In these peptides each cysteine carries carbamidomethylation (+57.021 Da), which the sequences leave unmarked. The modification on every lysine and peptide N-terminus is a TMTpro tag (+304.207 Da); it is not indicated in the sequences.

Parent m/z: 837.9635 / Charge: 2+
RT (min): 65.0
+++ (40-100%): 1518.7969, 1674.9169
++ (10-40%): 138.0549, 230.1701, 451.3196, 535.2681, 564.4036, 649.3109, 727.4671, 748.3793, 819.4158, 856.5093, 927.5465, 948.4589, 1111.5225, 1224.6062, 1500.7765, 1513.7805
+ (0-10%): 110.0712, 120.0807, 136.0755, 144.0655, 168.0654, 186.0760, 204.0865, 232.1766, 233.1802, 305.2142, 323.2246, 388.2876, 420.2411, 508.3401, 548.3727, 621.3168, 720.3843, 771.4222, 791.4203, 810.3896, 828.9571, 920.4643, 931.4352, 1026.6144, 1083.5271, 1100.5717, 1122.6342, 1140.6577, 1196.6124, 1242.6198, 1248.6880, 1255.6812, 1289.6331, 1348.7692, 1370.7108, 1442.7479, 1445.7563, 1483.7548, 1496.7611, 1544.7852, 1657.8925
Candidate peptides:
1) DDNVAEYLK (secure)
Theoretical neutral mass: 1673.9121 Da
Error: +0.2 ppm
Matched intensity: 64%
Stretches of unproven order: none
Marked peaks: imm Y 136.0755; cleaved tag 305.2142; b1 420.2411; y1 451.3196; b2 535.2681; y2 564.4036; a3 621.3168; b3 649.3109; a4 720.3843; y3 727.4671; b4 748.3793; a5 791.4203; b5 819.4158; precursor-H2O++ 828.9571; y4 856.5093; a6 920.4643; y5 927.5465; b6-NH3 931.4352; b6 948.4589; y6 1026.6144; a7 1083.5271; b7 1111.5225; y7 1140.6577; a8 1196.6124; b8 1224.6062; y8 1255.6812; precursor 1674.9169

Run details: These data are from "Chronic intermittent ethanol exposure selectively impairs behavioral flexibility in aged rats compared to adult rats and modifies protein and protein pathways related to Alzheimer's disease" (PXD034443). Material from Rattus norvegicus was analysed. Recorded for this sample: material: hippocampus; time: young adult (8 weeks old at start); tmt mix: ethanol gavage and water gavage rats; fraction: 17. The enzyme used for digestion was trypsin. These spectra were measured on Q Exactive HF.